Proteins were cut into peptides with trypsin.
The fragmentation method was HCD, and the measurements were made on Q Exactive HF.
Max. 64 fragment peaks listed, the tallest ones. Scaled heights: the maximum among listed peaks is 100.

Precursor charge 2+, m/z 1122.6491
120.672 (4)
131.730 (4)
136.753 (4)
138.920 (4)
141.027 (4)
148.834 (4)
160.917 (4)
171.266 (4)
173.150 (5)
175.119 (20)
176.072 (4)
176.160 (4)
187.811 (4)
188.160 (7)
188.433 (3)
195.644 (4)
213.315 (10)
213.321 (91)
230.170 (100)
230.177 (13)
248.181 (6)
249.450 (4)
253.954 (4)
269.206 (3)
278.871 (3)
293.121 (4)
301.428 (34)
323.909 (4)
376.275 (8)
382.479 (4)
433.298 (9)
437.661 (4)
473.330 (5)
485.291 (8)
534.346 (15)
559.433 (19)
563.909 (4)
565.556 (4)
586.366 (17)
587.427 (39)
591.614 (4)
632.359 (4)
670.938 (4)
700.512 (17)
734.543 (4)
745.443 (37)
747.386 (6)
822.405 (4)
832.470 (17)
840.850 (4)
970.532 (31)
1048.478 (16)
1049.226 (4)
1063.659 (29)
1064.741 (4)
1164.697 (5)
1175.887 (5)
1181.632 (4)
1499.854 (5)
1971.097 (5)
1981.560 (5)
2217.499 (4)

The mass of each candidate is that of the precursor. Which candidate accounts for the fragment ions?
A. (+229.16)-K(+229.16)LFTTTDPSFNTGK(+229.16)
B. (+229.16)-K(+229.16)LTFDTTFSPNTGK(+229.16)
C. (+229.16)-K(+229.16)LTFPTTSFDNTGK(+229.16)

Candidate B: (+229.16)-K(+229.16)LTFDTTFSPNTGK(+229.16). Matched ions (b and y): 5 for A, 11 for B and 5 for C.

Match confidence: 99%
Peak assignments: 230.170 (tag ion), 376.275 (y1), 433.298 (y2), 534.346 (y3), 559.433 (a1), 587.427 (b1), 700.512 (b2), 745.443 (y5), 832.470 (y6), 1063.659 (b5), 1164.697 (b6), 1181.632 (y9), 1499.854 (b9)